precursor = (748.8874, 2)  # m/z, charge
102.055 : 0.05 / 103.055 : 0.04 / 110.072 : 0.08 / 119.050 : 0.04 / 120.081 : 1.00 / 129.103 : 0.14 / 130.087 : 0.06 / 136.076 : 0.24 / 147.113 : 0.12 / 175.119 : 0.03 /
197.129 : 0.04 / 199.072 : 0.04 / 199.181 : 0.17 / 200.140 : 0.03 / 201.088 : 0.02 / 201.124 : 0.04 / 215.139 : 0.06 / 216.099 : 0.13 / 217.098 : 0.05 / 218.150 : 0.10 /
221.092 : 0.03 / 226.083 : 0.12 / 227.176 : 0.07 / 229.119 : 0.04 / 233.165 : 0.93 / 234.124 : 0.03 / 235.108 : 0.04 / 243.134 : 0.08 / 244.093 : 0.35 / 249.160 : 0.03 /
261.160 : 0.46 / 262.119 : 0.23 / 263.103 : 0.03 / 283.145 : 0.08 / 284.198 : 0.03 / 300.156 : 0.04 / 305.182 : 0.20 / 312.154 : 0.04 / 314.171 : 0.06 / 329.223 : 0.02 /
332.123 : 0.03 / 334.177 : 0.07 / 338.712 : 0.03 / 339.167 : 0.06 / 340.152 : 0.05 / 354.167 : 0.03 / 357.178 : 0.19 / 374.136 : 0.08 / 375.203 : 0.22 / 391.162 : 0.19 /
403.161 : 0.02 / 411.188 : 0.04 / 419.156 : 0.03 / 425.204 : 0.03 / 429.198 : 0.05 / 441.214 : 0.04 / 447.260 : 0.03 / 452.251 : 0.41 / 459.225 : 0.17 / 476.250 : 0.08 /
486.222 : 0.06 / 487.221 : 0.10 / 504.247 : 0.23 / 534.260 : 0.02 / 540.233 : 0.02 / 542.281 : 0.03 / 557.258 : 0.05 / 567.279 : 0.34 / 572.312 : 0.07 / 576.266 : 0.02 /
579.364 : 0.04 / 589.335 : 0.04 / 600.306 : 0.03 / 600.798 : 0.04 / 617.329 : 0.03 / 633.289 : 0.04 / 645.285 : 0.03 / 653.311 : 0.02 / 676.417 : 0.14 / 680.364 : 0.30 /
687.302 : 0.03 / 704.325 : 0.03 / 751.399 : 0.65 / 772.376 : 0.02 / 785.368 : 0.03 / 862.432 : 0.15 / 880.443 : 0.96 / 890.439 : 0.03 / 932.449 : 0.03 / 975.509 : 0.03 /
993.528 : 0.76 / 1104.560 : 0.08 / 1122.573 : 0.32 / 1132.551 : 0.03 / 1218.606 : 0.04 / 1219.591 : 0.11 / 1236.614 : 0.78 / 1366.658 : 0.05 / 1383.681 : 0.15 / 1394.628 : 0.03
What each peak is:
immonium F	120.081
y8	880.443
a2	233.165
y11	1236.614
y9	993.528
y7	751.399
b2	261.160
y4	452.251
internal-NE	244.093
y5	567.279
y10	1122.573
y6	680.364
internal-FN	262.119
b4	504.247
b3	375.203
y3	305.182
internal-NEL	357.178
internal-FNE	391.162
y12	1383.681
y8-H2O	862.432
y1-H2O	129.103
internal-NE-CO	216.099
y1	147.113
internal-NE-H2O	226.083
y11-NH3	1219.591
b4-NH3	487.221
y2	218.150
internal-EL	243.134
a4	476.250
y10-H2O	1104.560
internal-NELE	486.222
internal-EL-CO	215.139
internal-LEA	314.171
internal-NEL-H2O	339.167
y1-NH3	130.087
y12-NH3	1366.658
internal-FS-H2O	217.098
immonium E	102.055
internal-EALD	429.198
y2-NH3	201.124
internal-FS	235.108
y11-H2O	1218.606
internal-ALD	300.156
internal-LD	229.119
a5	589.335
b5	617.329
internal-FN-CO	234.124
internal-DF	263.103
b5-NH3	600.306
y9-H2O	975.509
y2-H2O	200.140
internal-EA	201.088
Ranking: {"IFNELEALDFSAK": "99%"}
Mods: none
Elemental formula: C69H105N15O22
Monoisotopic mass: 1495.7559 Da
Share of listed intensity explained: 82%
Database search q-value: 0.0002
Source protein: LCCL/lectin adhesive-like protein 1 (PF3D7_1407000, Q8IM24)
Location: 366-378
Taxon: Plasmodium falciparum
Order taken from the database: none

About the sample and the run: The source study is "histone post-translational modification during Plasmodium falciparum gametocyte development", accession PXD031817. Biological source: Plasmodium falciparum 3D7. Digestion protease: trypsin. The instrument in this experiment was Q Exactive Plus.